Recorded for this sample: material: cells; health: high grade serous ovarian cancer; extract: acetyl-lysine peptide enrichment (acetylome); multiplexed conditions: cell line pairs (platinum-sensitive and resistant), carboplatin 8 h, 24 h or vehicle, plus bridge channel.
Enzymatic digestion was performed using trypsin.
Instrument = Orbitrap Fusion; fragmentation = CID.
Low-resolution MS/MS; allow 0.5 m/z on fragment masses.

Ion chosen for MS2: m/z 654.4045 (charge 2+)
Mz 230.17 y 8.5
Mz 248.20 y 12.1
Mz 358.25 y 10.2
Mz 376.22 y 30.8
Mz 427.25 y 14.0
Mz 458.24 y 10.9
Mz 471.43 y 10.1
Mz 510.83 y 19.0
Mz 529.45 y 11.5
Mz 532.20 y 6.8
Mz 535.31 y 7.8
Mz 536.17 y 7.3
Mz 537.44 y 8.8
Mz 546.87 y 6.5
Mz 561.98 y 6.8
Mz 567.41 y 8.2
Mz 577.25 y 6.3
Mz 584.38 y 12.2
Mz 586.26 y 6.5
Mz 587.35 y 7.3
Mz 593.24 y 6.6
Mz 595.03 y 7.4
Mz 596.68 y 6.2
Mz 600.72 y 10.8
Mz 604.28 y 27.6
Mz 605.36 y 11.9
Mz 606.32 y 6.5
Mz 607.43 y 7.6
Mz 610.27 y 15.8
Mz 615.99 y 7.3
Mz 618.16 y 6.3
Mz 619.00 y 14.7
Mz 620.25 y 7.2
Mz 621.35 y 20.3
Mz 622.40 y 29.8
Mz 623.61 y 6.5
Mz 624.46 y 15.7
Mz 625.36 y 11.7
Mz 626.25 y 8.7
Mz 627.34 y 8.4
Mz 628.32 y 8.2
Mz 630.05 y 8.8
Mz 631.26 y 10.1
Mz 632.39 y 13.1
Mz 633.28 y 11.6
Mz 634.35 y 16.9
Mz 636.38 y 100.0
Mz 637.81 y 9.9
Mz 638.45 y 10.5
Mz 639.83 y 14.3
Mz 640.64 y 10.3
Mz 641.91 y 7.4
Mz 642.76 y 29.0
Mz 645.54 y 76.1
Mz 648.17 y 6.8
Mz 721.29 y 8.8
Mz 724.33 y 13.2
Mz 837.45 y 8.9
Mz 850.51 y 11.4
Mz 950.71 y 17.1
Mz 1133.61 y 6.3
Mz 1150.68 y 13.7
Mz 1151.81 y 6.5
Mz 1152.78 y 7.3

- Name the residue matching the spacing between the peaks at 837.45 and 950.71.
  Gap 113.26: leucine or isoleucine (L/I), residue mass 113.08.

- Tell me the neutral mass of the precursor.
  That works out to 1306.794 Da: (m/z − 1.00728) × 2.

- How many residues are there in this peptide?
  Number of residues: 8.

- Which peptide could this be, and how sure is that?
  #1 (tmt)-QLLHEK(ac)IR: firm

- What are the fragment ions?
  {"b1": 358.25, "y3": 458.24, "b2": 471.43, "b3-NH3": 567.41, "b3": 584.38, "y4": 587.35, "prec-H2O^2+": 645.54, "b4": 721.29, "y5": 724.33, "y6": 837.45, "b5": 850.51, "y7": 950.71, "b7": 1133.61}

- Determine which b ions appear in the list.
  b1, b2, b3, b4, b5 and b7.

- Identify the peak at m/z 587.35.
  Ion: y4. m/z: 587.35. Corresponds to the last 4 residues (EKIR), charge 1+.

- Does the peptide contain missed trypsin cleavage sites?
  None.